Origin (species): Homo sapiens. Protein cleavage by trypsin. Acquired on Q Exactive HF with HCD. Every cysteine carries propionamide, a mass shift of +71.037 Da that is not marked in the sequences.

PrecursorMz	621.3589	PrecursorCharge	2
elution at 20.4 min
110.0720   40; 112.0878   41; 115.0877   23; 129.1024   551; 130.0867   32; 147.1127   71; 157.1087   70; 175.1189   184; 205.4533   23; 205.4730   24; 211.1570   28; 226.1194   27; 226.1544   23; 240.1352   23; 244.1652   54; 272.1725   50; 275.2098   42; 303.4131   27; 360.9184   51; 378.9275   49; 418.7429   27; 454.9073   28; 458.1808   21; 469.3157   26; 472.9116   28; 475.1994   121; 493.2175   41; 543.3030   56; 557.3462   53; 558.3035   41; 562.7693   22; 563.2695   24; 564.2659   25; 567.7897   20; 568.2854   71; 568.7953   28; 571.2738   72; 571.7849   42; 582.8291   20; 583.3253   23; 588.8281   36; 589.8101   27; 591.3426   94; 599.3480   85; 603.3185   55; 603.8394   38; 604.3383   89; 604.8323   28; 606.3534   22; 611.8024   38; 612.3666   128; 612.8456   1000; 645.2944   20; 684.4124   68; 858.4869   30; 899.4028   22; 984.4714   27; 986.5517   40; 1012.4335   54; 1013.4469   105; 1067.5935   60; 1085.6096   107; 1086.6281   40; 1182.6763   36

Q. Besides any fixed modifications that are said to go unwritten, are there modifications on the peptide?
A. No.

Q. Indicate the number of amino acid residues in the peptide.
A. 11 amino acid residues.

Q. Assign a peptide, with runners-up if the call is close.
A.
1. RVQATKPQASR | 99%

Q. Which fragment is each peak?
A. 112.0878 -> imm R-NH3 | 157.1087 -> y1-H2O | 175.1189 -> y1 | 543.3030 -> y10^2 | 558.3035 -> y5 | 612.8456 -> p-NH3^2 | 684.4124 -> b6 | 858.4869 -> y8 | 986.5517 -> y9 | 1067.5935 -> b10 | 1085.6096 -> y10

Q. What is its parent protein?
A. pre-rRNA 2'-O-ribose RNA methyltransferase FTSJ3 (FTSJ3, Q8IY81), residues 177 to 187.